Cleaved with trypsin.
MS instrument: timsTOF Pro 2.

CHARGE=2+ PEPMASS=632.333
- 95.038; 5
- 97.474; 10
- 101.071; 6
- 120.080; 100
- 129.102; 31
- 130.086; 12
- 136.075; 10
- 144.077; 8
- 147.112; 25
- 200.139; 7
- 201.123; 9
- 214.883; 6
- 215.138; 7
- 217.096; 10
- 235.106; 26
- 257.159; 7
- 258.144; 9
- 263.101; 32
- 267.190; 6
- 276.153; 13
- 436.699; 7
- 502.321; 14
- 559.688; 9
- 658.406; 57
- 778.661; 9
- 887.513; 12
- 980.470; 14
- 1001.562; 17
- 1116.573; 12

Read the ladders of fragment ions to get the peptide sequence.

Precursor neutral mass is 1262.651 Da (m/z 632.333, charge state 2+).

y fragments, read from the C-terminus, starting with one water and one proton (19.018):
y1 147.112: +128.094 = K
y2 276.153: +129.041 = E
y4 502.321: +226.168 = maybe L/I + L/I
y? 658.406: +156.085 = a gap consistent with R, or G + V
y? 887.513: +229.107 = a gap consistent with Q + T
y? 1001.562: +114.049 = N
y? 1116.573: +115.011 = D
The whole peptide (MH+) lies 147.09 above the last y ion, matching F

Partial sequence: FDN[229.107 Da][156.085 Da][226.168 Da]EK.

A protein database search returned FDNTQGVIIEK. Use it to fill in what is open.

The gap of 229.107 is TQ, calculated 229.106.
The gap of 156.085 is GV, calculated 156.090.
The gap of 226.168 is II, calculated 226.168.
Whole peptide: calculated 1262.651 Da, measured 1262.651.

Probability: 99%
Fragment matches:
  101.071 immonium Q
  120.080 immonium F
  129.102 y1-H2O
  130.086 y1-NH3
  147.112 y1
  235.106 a2
  258.144 y2-H2O
  263.101 b2
  276.153 y2
  502.321 y4
  658.406 y6
  887.513 y8
  1001.562 y9
  1116.573 y10